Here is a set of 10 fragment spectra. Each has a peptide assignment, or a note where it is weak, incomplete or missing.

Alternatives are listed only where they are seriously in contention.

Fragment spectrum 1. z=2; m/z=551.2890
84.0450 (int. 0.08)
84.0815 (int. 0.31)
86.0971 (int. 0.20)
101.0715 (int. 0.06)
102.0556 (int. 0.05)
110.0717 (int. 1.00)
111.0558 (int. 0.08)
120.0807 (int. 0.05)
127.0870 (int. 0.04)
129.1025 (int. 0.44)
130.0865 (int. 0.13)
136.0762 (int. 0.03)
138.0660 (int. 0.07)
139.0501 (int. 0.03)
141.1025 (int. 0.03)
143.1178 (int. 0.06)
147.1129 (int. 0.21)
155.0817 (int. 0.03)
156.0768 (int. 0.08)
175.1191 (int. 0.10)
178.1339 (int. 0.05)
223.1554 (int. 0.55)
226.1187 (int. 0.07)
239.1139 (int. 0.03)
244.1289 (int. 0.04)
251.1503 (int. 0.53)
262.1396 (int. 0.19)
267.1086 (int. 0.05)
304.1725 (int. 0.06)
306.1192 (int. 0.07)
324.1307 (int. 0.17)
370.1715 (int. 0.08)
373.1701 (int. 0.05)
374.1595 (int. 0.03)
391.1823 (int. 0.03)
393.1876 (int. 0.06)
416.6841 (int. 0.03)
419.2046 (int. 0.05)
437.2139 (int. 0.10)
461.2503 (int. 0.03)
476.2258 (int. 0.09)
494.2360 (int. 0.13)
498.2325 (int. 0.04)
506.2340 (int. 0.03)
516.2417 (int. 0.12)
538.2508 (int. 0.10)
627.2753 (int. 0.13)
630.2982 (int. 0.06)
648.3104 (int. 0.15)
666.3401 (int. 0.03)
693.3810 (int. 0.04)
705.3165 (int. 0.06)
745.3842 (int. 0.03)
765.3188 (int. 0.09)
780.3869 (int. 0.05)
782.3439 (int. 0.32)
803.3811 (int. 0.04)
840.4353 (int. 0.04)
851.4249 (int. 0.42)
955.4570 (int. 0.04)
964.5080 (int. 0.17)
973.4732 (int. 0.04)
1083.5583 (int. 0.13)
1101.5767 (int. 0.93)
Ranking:
  HLANKFEDK (secure)
Elemental formula: C49H76N14O15
Error: +1.8 ppm
Bond coverage: 8 of 8
Peak assignments: 147.1129 -> y1, 262.1396 -> y2, 391.1823 -> y3, 538.2508 -> y4, 666.3401 -> y5, 780.3869 -> y6, 851.4249 -> y7, 964.5080 -> y8, 251.1503 -> b2, 840.4353 -> b7, 955.4570 -> b8, 129.1025 -> y1-H2O, 130.0865 -> y1-NH3, 244.1289 -> y2-H2O, 373.1701 -> y3-H2O, 374.1595 -> y3-NH3, 419.2046 -> b4-NH3, 693.3810 -> b6-H2O, 223.1554 -> a2, 461.2503 -> internal ANKF, 84.0450 -> Imm-E-H2O, 84.0815 -> Imm-K-NH3, 86.0971 -> Imm-L/I, 102.0556 -> Imm-E, 110.0717 -> Imm-H, 120.0807 -> Imm-F

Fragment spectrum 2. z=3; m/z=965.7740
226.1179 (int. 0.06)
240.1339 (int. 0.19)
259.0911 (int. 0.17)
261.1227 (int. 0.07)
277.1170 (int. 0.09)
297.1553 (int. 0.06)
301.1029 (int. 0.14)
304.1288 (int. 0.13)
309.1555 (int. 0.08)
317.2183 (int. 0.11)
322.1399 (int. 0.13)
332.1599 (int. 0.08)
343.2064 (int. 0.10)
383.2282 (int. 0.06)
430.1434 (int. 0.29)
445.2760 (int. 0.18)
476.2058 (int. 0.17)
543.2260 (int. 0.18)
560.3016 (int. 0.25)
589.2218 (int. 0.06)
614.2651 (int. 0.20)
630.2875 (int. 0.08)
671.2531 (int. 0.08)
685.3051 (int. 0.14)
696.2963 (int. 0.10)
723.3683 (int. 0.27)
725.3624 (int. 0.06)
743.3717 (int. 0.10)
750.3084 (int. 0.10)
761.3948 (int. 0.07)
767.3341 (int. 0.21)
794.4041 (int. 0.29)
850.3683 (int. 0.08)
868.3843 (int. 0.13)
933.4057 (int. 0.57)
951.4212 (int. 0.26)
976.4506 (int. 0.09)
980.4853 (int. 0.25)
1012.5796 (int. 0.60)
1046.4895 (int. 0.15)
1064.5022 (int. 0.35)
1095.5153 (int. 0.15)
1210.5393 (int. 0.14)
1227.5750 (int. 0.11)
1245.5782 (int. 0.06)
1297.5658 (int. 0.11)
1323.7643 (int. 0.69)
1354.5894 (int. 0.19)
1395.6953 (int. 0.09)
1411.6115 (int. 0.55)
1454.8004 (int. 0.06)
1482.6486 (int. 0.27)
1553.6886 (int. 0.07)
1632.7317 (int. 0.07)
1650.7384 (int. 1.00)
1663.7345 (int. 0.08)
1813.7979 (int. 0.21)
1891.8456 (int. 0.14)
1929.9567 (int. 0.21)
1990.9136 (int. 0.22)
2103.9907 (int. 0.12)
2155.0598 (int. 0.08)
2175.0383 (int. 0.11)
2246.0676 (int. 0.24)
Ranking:
  (+57.02)-YTYGPGATTIYPAAGGSDDWAYDQGIK (favoured)
Peak assignments: 317.2183 -> y3, 445.2760 -> y4, 560.3016 -> y5, 723.3683 -> y6, 794.4041 -> y7, 980.4853 -> y8, 1095.5153 -> y9, 1210.5393 -> y10, 1297.5658 -> y11, 1354.5894 -> y12, 1411.6115 -> y13, 1482.6486 -> y14, 1553.6886 -> y15, 1650.7384 -> y16, 1813.7979 -> y17, 322.1399 -> b2, 696.2963 -> b6, 767.3341 -> b7, 868.3843 -> b8, 1245.5782 -> b11, 1632.7317 -> y16-H2O, 304.1288 -> b2-H2O, 850.3683 -> b8-H2O, 951.4212 -> b9-H2O, 1064.5022 -> b10-H2O, 1227.5750 -> b11-H2O, 226.1179 -> internal PGA, 240.1339 -> internal PAA, 261.1227 -> internal YP, 297.1553 -> internal PAAG, 332.1599 -> internal YPA

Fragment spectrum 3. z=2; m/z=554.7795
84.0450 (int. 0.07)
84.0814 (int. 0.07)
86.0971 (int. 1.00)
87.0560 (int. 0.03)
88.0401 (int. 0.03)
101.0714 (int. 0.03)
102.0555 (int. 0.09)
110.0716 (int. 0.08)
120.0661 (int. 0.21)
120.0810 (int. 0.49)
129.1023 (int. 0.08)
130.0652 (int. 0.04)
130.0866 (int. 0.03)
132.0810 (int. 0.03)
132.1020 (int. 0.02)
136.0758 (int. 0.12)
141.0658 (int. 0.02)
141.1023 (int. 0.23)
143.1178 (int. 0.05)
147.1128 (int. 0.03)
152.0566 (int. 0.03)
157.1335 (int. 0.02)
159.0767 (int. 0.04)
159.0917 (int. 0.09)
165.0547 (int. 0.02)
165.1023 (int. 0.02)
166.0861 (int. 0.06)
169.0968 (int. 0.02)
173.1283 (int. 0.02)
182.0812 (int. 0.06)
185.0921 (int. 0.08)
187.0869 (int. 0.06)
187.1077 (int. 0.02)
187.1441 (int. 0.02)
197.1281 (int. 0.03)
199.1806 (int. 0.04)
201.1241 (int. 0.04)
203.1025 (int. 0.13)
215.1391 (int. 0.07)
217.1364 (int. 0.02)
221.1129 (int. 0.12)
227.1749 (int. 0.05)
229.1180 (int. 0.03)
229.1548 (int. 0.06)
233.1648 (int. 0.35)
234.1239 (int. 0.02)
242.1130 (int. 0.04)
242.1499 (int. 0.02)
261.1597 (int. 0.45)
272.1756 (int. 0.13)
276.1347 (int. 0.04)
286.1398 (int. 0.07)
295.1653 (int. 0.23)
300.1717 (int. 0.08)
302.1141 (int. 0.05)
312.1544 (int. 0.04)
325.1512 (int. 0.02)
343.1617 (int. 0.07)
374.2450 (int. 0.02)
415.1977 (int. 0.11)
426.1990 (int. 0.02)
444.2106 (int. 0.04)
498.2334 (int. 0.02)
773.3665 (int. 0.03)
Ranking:
  LWDLTTGTTT (uncertain)
Peak assignments: 120.0661 -> y1, 221.1129 -> y2, 300.1717 -> b2, 415.1977 -> b3, 102.0555 -> y1-H2O, 203.1025 -> y2-H2O, 272.1756 -> a2, 86.0971 -> Imm-L/I, 88.0401 -> Imm-D, 159.0917 -> Imm-W

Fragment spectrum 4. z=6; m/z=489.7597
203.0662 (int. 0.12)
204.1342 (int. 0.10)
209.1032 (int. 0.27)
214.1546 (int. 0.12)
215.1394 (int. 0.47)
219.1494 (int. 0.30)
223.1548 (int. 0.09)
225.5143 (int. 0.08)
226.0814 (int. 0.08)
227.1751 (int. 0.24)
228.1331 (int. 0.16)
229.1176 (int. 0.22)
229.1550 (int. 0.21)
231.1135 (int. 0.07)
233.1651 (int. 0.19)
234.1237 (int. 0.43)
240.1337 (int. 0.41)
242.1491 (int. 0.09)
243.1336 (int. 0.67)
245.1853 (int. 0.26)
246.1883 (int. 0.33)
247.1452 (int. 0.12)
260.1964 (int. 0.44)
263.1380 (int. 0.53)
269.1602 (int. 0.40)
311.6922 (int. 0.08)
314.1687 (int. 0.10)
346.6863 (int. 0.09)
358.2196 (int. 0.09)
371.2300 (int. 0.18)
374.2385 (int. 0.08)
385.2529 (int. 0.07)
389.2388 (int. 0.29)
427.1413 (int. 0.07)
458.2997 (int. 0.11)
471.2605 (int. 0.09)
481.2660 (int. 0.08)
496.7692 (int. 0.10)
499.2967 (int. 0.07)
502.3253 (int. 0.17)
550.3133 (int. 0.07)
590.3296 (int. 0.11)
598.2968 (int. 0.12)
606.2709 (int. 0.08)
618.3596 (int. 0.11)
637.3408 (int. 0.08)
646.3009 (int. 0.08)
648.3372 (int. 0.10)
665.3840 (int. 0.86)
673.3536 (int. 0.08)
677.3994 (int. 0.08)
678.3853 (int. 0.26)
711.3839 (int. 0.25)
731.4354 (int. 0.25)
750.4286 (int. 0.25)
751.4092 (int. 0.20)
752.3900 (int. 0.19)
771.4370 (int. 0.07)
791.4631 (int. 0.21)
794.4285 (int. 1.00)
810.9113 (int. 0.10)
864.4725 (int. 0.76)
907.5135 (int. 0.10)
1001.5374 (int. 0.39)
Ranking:
  PAQLHIGFQALHQFC(+57.02)ALHNQPPRPR (favoured)
Peak assignments: 311.6922 -> y5^2, 1001.5374 -> y8, 673.3536 -> y11^2, 810.9113 -> y13^2, 864.4725 -> b8, 496.7692 -> b9^2, 481.2660 -> b13^3, 269.1602 -> a3

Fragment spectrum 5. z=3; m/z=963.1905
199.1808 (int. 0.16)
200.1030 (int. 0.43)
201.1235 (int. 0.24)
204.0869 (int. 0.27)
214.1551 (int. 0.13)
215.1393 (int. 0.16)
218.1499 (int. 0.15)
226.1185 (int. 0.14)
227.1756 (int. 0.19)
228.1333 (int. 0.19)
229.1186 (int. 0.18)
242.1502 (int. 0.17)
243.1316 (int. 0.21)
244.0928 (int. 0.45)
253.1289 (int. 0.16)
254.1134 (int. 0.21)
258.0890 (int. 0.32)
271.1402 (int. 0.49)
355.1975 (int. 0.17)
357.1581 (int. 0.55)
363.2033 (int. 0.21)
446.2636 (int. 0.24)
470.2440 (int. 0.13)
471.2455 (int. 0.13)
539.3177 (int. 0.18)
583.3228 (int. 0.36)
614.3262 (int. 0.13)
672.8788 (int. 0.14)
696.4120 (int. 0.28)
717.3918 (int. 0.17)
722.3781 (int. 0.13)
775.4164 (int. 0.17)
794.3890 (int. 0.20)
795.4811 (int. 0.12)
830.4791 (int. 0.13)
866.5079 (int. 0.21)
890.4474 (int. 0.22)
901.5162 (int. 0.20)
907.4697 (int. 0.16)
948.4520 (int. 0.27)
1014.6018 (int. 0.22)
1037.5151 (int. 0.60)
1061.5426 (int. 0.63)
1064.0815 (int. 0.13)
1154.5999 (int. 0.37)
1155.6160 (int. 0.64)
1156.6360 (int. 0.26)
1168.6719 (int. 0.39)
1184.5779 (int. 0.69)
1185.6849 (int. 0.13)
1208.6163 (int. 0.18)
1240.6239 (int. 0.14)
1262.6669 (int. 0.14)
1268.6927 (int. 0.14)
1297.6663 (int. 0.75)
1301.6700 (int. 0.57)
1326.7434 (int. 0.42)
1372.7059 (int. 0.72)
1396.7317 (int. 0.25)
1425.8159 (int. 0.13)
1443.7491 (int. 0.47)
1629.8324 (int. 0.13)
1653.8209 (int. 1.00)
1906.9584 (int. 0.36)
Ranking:
  KYAPTGVIAITAASVAAFC(+57.02)QAVLHGEIK via the M+1 peak (secure)
Elemental formula: C131H212N34O37S
Bond coverage: 16 of 27
Peak assignments: 446.2636 -> y4, 583.3228 -> y5, 696.4120 -> y6, 795.4811 -> y7, 866.5079 -> y8, 1154.5999 -> y10, 1301.6700 -> y11, 1372.7059 -> y12, 1443.7491 -> y13, 722.3781 -> y13^2, 1629.8324 -> y15, 1262.6669 -> y25^2, 363.2033 -> b3, 717.3918 -> b7, 830.4791 -> b8, 901.5162 -> b9, 1014.6018 -> b10, 672.8788 -> b14^2, 1168.6719 -> b12-H2O, 1326.7434 -> b14-H2O, 1425.8159 -> b15-H2O, 242.1502 -> internal VAA, 355.1975 -> internal PTGV, 539.3177 -> internal PTGVIA

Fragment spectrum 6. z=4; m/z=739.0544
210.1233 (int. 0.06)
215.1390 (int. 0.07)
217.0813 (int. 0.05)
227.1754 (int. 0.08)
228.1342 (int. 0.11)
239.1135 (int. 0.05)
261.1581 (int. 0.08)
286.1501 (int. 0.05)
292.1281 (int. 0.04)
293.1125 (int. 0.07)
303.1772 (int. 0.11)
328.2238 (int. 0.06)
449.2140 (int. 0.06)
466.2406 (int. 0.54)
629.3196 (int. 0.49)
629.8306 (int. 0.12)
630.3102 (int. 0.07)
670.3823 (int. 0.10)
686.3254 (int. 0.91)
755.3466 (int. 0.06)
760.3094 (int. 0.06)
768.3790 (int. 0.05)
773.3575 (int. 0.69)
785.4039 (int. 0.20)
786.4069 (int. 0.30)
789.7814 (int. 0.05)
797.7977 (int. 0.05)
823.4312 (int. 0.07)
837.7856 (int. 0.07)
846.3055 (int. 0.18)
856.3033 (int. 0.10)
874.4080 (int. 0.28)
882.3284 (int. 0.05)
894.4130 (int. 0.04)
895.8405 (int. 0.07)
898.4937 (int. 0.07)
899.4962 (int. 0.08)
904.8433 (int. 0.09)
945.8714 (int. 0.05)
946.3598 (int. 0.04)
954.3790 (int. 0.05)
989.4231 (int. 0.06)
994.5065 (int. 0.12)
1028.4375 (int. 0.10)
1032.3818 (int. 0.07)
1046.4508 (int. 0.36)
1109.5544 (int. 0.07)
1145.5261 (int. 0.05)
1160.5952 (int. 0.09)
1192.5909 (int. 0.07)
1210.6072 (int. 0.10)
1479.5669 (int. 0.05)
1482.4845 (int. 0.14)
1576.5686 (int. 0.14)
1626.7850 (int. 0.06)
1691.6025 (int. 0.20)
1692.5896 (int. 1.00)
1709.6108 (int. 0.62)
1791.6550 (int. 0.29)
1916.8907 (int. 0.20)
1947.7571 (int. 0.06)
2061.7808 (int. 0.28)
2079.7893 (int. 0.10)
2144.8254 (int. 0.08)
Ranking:
  QVYEEEYGSNLEDDVVGDTSGYYQR plus a calcium ion in place of two protons (+37.947 Da), site not determined (uncertain)
Peak assignments: 303.1772 -> y2, 466.2406 -> y3, 686.3254 -> y5, 773.3575 -> y6, 874.4080 -> y7, 989.4231 -> y8, 1046.4508 -> y9, 1145.5261 -> y10, 228.1342 -> b2, 1479.5669 -> b12, 1709.6108 -> b14, 2079.7893 -> b18, 286.1501 -> y2-NH3, 449.2140 -> y3-NH3, 755.3466 -> y6-H2O, 1028.4375 -> y9-H2O, 210.1233 -> b2-H2O, 1576.5686 -> b13-H2O, 1691.6025 -> b14-H2O, 1692.5896 -> b14-NH3, 1791.6550 -> b15-NH3, 1947.7571 -> b17-NH3, 2061.7808 -> b18-H2O, 217.0813 -> internal DT, 292.1281 -> internal YQ, 293.1125 -> internal EY

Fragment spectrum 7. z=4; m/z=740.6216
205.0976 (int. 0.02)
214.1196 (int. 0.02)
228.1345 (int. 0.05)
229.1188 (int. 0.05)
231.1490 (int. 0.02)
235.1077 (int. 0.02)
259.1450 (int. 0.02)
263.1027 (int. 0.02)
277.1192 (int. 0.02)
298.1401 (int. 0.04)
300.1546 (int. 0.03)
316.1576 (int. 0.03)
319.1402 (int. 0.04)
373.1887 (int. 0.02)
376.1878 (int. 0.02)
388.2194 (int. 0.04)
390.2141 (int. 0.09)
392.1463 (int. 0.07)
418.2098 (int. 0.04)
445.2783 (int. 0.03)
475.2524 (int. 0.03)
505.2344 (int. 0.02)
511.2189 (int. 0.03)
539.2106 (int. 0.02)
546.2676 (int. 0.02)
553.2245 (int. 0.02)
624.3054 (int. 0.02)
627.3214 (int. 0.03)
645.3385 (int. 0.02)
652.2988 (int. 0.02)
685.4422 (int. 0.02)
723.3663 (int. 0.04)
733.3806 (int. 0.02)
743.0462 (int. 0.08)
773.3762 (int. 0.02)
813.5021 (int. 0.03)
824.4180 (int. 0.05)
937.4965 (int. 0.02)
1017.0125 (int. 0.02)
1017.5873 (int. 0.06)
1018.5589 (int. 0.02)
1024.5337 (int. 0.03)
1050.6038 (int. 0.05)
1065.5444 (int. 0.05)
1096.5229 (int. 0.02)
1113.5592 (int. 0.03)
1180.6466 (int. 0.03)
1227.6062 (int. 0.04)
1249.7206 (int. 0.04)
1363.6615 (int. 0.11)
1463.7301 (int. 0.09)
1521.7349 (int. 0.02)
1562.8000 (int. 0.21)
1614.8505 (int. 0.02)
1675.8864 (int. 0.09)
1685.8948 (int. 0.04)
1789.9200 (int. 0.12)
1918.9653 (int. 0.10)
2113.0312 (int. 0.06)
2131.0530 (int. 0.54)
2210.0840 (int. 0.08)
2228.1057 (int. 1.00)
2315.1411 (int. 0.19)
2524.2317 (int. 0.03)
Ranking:
  GFGGVQVSPPN(+0.98)ENIVVHNPSRPWWER (uncertain)
  GFGGVQVSPPNEN(+0.98)IVVHNPSRPWWER (outside chance)
The doubt is over which residue is modified.
Peak assignments under the best match: 773.3762 -> y5, 1113.5592 -> y8, 1227.6062 -> y9, 1463.7301 -> y11, 1562.8000 -> y12, 1675.8864 -> y13, 1789.9200 -> y14, 1918.9653 -> y15, 2131.0530 -> y17, 2228.1057 -> y18, 2315.1411 -> y19, 205.0976 -> b2, 319.1402 -> b4, 418.2098 -> b5, 546.2676 -> b6, 645.3385 -> b7, 723.3663 -> y11-H2O^2, 2113.0312 -> y17-H2O, 2210.0840 -> y18-H2O, 2524.2317 -> y21-H2O, 627.3214 -> b7-H2O, 390.2141 -> a5, 214.1196 -> internal GGV, 228.1345 -> internal VQ, 553.2245 -> internal PPN(+0.98)EN

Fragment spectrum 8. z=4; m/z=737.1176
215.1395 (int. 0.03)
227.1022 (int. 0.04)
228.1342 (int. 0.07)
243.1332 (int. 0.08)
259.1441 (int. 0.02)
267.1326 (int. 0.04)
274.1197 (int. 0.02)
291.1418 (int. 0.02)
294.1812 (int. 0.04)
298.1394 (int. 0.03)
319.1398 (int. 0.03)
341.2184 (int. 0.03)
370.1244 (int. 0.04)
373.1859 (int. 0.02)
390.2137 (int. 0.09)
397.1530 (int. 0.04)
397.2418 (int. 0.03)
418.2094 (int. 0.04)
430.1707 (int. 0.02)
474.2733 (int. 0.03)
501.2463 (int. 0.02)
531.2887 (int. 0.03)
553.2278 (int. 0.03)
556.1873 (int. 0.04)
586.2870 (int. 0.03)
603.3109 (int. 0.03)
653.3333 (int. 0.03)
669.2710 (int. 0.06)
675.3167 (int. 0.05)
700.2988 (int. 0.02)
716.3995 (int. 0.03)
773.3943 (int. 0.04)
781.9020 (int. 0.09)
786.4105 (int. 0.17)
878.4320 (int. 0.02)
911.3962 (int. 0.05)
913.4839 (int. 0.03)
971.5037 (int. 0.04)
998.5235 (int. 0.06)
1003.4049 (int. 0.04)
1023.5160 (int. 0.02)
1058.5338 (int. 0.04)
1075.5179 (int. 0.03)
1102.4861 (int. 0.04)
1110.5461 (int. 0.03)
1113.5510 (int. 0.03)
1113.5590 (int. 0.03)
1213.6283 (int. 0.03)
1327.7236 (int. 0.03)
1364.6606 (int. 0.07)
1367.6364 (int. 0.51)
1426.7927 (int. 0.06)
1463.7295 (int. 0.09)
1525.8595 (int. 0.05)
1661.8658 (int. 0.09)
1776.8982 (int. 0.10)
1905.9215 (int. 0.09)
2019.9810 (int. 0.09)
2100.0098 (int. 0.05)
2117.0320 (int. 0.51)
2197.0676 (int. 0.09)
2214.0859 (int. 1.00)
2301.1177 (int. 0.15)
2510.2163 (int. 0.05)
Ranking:
  GFGGVQVSPPNEN(+0.98)VVVHNPSRPWWER (probable)
  GFGGVQVSPPN(+0.98)ENVVVHNPSRPWWER (outside chance)
The doubt is over which residue is modified.
Elemental formula: C133H193N39O38
Error: +1.5 ppm
Bond coverage: 13 of 25
Peak assignments under the best match: 1113.5590 -> y8, 1364.6606 -> y10, 1463.7295 -> y11, 781.9020 -> y12^2, 1661.8658 -> y13, 1776.8982 -> y14, 1905.9215 -> y15, 2019.9810 -> y16, 2117.0320 -> y17, 2214.0859 -> y18, 2301.1177 -> y19, 319.1398 -> b4, 418.2094 -> b5, 773.3943 -> y12-NH3^2, 2100.0098 -> y17-NH3, 2197.0676 -> y18-NH3, 2510.2163 -> y21-H2O, 390.2137 -> a5, 228.1342 -> internal VQ, 553.2278 -> internal PPNEN(+0.98)

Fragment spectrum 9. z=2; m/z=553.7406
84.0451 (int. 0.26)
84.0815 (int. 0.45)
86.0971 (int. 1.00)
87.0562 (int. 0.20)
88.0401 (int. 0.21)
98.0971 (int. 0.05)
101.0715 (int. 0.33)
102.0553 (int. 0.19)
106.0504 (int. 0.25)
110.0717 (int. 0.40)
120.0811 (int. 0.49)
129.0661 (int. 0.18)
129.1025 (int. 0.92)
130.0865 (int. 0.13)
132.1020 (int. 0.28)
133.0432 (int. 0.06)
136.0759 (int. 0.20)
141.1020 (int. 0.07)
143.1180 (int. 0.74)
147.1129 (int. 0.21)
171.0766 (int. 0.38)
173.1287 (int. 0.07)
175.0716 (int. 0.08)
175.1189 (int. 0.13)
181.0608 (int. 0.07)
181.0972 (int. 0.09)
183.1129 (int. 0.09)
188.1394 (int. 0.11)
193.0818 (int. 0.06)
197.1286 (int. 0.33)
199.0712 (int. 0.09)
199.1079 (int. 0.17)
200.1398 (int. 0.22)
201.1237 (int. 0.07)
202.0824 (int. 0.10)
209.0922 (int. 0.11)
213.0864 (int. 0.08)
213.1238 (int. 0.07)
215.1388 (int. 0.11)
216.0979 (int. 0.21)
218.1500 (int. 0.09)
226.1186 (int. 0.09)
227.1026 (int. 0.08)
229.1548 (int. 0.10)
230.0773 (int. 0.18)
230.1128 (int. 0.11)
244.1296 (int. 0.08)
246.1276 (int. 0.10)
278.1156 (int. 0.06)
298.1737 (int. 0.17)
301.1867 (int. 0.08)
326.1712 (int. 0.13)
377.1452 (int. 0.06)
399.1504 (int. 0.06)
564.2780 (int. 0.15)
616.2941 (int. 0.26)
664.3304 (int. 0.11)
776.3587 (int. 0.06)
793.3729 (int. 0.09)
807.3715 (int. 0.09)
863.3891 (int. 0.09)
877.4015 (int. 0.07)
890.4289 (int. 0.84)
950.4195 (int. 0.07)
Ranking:
  NDFNPDADAK (favoured)
Peak assignments: 147.1129 -> y1, 218.1500 -> y2, 616.2941 -> y6, 877.4015 -> y8, 230.0773 -> b2, 377.1452 -> b3, 129.1025 -> y1-H2O, 130.0865 -> y1-NH3, 200.1398 -> y2-H2O, 201.1237 -> y2-NH3, 87.0562 -> a1, 202.0824 -> a2, 84.0815 -> Imm-K-NH3, 88.0401 -> Imm-D, 120.0811 -> Imm-F

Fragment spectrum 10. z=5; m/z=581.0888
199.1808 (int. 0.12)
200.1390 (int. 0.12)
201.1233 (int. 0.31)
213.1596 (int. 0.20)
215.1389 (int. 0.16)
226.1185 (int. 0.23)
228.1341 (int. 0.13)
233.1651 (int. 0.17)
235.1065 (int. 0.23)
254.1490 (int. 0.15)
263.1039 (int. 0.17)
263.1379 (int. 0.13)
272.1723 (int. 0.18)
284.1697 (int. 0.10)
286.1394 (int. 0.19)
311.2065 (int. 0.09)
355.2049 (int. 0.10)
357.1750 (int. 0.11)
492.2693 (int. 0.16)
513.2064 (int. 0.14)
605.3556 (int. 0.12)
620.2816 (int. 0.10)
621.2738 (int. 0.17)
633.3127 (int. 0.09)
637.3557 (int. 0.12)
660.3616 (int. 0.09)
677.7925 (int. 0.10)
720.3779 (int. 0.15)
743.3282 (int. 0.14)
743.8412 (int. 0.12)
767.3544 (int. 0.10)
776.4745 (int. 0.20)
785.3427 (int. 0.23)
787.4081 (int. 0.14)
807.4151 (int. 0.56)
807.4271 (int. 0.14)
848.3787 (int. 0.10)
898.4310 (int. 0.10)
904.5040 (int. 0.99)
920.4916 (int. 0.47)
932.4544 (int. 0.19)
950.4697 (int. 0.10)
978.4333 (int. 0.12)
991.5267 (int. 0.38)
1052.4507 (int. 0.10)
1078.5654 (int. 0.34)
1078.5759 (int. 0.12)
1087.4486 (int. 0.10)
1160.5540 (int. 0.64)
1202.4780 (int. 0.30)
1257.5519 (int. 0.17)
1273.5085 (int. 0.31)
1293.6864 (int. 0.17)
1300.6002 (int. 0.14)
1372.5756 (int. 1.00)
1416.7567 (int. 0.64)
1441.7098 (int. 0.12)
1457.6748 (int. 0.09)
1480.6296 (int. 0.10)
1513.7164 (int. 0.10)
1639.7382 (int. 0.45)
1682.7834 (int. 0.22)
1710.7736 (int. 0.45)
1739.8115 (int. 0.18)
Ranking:
  VADALANAAGHLDDLPGALSALSDLHAHK, carrying a calcium ion in place of two protons (+37.947 Da) at an undetermined site (probable)
Peak assignments: 284.1697 -> y2, 355.2049 -> y3, 492.2693 -> y4, 605.3556 -> y5, 720.3779 -> y6, 807.4151 -> y7, 920.4916 -> y8, 991.5267 -> y9, 1078.5654 -> y10, 660.3616 -> y13^2, 1416.7567 -> y14, 286.1394 -> b3, 357.1750 -> b4, 1257.5519 -> b13, 1372.5756 -> b14, 743.3282 -> b15^2, 1639.7382 -> b17, 1710.7736 -> b18, 620.2816 -> b13-H2O^2, 677.7925 -> b14-H2O^2, 1300.6002 -> b27-H2O^2, 1682.7834 -> a18, 201.1233 -> internal LS, 226.1185 -> internal PGA

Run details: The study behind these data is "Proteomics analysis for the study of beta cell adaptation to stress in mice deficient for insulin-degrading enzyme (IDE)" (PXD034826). Organism: Mus musculus. The enzyme used for digestion was trypsin. Spectra from timsTOF. Fragment m/z values are singly charged equivalents where a charge could be assigned, and as recorded otherwise.